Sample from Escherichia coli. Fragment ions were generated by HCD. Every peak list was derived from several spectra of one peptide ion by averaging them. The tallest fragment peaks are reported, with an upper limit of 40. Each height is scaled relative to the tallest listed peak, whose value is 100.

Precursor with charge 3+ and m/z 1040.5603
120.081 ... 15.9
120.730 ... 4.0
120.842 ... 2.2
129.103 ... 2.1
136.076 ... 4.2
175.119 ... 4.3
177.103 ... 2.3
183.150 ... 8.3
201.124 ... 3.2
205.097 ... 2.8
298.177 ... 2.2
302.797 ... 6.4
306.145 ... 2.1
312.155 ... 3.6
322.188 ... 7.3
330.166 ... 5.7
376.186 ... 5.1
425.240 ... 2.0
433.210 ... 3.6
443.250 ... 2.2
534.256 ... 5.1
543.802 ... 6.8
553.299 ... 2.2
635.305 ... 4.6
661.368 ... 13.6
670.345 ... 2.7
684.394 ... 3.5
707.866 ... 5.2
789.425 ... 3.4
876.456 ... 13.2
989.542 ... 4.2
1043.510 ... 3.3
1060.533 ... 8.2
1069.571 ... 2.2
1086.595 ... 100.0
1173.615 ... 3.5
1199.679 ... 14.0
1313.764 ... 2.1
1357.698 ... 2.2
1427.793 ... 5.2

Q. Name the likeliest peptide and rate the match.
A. IDTLQLDNFLTTGFLDIIPLSQPLEFR
Chance of being right: 0.99

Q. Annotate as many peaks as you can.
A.
ion	m/z
immonium F	120.081
y1+	175.119
int(GF-CO)	177.103
a2+	201.124
int(GF)	205.097
int(PLS)	298.177
int(TGF)	306.145
b3-H2O+	312.155
y2+	322.188
b3+	330.166
int(FLD)	376.186
b4-H2O+	425.240
int(GFLD)	433.210
b4+	443.250
y9++	543.802
b5-H2O+	553.299
y5+	661.368
b6+	684.394
y6+	789.425
y7+	876.456
y8+	989.542
b9-NH3+	1043.510
b9+	1060.533
y9-NH3+	1069.571
y9+	1086.595
b10+	1173.615
y10+	1199.679
b12-H2O+	1357.698
y12+	1427.793

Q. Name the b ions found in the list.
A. b3, b4, b6, b9 and b10.